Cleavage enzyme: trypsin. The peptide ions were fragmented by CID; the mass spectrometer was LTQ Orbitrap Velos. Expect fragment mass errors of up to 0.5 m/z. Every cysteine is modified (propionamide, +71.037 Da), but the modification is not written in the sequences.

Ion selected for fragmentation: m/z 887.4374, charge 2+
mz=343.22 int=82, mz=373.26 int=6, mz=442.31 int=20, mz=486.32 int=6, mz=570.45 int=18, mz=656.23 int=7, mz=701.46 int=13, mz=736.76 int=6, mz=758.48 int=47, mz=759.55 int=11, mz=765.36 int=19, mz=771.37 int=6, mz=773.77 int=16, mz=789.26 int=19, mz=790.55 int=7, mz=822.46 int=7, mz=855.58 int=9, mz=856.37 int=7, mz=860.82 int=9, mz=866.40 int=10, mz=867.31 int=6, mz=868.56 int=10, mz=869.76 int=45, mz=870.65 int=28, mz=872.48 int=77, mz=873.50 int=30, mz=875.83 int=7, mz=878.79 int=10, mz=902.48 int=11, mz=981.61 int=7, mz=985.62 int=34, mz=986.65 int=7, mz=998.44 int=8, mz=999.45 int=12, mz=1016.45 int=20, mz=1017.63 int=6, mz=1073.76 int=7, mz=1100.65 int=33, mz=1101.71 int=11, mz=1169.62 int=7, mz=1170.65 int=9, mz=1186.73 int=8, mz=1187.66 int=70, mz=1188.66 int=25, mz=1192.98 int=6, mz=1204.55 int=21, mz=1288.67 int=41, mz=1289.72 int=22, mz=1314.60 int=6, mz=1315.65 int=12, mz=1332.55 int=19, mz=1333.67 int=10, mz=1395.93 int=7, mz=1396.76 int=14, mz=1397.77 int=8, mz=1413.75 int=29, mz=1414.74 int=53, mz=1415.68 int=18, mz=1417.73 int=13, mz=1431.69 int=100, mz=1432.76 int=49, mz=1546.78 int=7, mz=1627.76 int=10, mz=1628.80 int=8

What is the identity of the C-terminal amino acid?
Lysine, written K.

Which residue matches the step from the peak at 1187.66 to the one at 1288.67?
The residue mass of threonine (T) is 101.05, which matches the gap of 101.01.

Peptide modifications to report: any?
No reportable modification.

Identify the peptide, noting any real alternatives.
1) INEETSDLNGMQVPVK - 99%

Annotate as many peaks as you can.
y3 = 343.22, y4 = 442.31, y5 = 570.45, y6 = 701.46, y7 = 758.48, y8 = 872.48, y9 = 985.62, y10 = 1100.65, y11 = 1187.66, y12 = 1288.67, y13 = 1417.73, y14 = 1546.78, y14++ = 773.77, b4 = 486.32, b7 = 789.26, b8 = 902.48, b9 = 1016.45, b11 = 1204.55, b12 = 1332.55, b13 = 1431.69, b15 = 1627.76, y11-H2O = 1169.62, y11-NH3 = 1170.65, b6-H2O = 656.23, b7-H2O = 771.37, b9-H2O = 998.44, b9-NH3 = 999.45, b12-H2O = 1314.60, b12-NH3 = 1315.65, b13-H2O = 1413.75, prec-H2O++ = 878.79, y7 M+1 = 759.55, y8 M+1 = 873.50, y9 M+1 = 986.65, b9 M+1 = 1017.63, y10 M+1 = 1101.71, y11 M+1 = 1188.66, y12 M+1 = 1289.72, b12 M+1 = 1333.67, b13 M+1 = 1432.76, b15 M+1 = 1628.80

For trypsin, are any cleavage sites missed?
No missed sites.

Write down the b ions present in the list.
b4, b7, b8, b9, b11, b12, b13 and b15.